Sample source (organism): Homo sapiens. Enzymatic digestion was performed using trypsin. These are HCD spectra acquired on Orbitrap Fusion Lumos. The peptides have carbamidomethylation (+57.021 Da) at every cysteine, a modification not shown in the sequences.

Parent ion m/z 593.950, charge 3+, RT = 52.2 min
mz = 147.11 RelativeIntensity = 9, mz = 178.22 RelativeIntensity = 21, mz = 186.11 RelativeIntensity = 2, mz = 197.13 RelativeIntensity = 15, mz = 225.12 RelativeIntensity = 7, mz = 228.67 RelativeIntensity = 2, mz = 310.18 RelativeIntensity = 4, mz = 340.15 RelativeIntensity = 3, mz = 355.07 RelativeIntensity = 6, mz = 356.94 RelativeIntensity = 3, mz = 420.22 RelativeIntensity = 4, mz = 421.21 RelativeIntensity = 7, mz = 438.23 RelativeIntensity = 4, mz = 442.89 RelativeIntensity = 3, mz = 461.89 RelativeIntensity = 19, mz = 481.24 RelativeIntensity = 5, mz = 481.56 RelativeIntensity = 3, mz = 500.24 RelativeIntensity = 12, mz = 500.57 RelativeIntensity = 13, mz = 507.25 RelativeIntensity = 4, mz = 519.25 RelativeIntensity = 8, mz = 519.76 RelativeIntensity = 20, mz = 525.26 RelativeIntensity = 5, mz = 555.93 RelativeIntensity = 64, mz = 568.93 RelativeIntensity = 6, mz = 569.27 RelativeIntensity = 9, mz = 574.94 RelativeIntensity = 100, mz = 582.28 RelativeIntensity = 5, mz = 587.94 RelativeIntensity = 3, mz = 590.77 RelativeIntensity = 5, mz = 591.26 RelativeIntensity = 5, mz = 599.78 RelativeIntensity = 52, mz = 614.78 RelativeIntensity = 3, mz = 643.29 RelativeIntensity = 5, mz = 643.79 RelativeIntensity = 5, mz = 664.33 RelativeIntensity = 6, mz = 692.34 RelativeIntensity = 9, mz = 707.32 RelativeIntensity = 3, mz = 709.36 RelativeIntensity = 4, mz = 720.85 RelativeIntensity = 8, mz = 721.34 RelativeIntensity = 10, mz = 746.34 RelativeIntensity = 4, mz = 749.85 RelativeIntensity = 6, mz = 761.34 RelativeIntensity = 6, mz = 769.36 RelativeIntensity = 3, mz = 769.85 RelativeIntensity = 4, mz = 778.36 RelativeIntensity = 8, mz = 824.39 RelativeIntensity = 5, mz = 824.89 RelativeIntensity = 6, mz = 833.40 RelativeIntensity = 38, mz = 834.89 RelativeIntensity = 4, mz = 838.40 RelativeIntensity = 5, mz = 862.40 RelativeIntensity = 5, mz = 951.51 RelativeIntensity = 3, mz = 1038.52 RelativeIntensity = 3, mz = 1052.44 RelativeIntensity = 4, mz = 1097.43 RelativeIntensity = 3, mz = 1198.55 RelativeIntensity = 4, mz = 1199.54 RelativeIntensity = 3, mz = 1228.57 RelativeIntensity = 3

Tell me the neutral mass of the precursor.
Multiplying (m/z − 1.00728) by 3 gives a neutral mass of 1778.828 Da.

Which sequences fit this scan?
(pyro)-QLDK(gg)CSIERDQYK
Assignment confidence: very strong, 99%

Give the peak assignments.
147.11 y1 | 197.13 a2 | 225.12 b2 | 310.18 y2 | 340.15 b3 | 421.21 y3-17 | 438.23 y3 | 519.76 y8^2+ | 582.28 b4 | 587.94 precursor-18^3+ | 590.77 y9-18^2+ | 591.26 y9-17^2+ | 599.78 y9^2+ | 692.34 y5-17 | 709.36 y5 | 720.85 y10^2+ | 769.36 y11-18^2+ | 769.85 y11-17^2+ | 778.36 y11^2+ | 834.89 y12^2+ | 838.40 y6 | 951.51 y7 | 1038.52 y8 | 1198.55 y9

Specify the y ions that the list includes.
y1, y2, y3, y5, y6, y7, y8, y9, y10, y11 and y12.

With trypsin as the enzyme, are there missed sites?
Number missed: 1, directly after R9.

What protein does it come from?
MORC family CW-type zinc finger protein 3 (MORC3, Q14149), residues 822 to 834.